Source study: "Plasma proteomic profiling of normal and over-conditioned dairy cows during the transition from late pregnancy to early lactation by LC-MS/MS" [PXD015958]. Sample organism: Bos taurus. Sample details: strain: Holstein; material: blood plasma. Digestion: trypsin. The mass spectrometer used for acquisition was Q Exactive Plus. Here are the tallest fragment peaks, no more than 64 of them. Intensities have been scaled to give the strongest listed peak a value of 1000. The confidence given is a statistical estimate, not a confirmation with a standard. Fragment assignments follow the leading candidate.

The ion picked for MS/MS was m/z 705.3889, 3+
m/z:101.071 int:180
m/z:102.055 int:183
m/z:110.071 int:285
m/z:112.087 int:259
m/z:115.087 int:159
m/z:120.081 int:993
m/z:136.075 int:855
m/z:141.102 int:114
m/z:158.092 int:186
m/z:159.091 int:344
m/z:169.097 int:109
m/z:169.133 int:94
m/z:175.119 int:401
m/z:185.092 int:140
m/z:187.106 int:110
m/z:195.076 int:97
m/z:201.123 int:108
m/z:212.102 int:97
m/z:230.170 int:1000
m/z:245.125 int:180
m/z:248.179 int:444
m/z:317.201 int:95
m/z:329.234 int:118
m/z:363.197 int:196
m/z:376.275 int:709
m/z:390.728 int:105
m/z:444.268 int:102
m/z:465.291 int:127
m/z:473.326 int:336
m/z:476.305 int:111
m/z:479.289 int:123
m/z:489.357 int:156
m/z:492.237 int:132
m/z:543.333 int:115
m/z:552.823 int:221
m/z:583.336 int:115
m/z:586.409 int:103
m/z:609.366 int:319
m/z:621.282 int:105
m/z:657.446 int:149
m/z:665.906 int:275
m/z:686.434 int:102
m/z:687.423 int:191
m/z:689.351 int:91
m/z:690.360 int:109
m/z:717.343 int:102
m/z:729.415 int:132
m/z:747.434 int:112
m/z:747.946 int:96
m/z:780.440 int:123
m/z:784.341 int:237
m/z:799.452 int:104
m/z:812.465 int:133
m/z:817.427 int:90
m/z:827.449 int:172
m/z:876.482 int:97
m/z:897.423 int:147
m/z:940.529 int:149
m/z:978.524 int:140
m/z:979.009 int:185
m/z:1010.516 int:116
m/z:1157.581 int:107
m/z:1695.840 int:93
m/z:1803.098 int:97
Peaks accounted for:
175.12 → y1+
363.20 → y3+
492.24 → y4+
621.28 → y5+
784.34 → y6+
897.42 → y7+
1010.52 → y8+
1157.58 → y9+
329.23 → b1+
444.27 → b2+
479.29 → b6++
552.82 → b7++
609.37 → b8++
665.91 → b9++
747.43 → b10++
876.48 → b12++
158.09 → y1-NH3+
245.13 → y2-NH3+
583.34 → b3-NH3+
827.45 → b5-NH3+
940.53 → b6-NH3+
102.06 → immonium E
112.09 → immonium R-NH3
120.08 → immonium F
136.08 → immonium Y
230.17 → cleaved tag
Putative peptide: [TMT6plex]-VDRPFLFIIYEETSR
ID confidence: 99%
Could also be: nothing close
Chemical formula: C96[13C]4H153N22[15N]O27; Error: +1.8 ppm; Share of listed intensity explained: 53%; Protein: SERPINA10 protein (SERPINA10, A5PJ69); Position in protein: 424-438; Protein's organism: Bos taurus; Order taken from the database: R3-L6, T13-S14